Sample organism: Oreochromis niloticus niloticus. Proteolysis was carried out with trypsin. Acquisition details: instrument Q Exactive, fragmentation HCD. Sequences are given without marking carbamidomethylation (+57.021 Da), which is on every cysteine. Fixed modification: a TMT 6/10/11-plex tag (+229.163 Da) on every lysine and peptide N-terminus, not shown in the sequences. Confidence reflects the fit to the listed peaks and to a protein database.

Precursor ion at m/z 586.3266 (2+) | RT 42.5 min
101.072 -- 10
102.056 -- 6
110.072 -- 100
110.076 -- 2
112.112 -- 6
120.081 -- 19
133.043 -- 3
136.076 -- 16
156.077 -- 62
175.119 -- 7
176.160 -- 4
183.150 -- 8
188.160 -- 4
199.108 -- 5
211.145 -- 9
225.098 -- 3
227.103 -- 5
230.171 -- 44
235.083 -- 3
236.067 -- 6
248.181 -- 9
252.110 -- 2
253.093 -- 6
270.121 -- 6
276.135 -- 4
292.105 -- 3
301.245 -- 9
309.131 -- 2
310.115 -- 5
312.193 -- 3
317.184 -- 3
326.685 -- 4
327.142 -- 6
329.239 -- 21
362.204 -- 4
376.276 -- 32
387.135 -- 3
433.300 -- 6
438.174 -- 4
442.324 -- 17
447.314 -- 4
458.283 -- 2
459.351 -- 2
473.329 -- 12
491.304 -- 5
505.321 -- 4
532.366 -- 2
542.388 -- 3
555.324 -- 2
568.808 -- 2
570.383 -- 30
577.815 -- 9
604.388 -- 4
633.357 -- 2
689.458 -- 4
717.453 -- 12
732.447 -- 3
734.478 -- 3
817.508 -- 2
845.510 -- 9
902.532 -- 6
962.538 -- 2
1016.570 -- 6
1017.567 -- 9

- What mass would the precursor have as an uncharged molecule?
  1170.639 Da, from (m/z − 1.00728) × 2.

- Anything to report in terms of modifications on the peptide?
  No.

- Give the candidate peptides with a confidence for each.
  {"VIQFQGNH": "99%"}

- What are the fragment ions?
  imm(H) at 110.072, y1 at 156.077, cleaved tag at 230.171, b3 at 570.383, b1 at 329.239, imm(F) at 120.081, b2 at 442.324, b4 at 717.453, imm(Q) at 101.072, precursor-NH3++ at 577.815, a1 at 301.245, b5 at 845.510, y2-NH3 at 253.093, y2 at 270.121, y3 at 327.142, b7 at 1016.570, b6 at 902.532, y3-NH3 at 310.115, a4 at 689.458, y4-NH3 at 438.174, int(QF) at 276.135, a3 at 542.388, y2-H2O at 252.110, y3-H2O at 309.131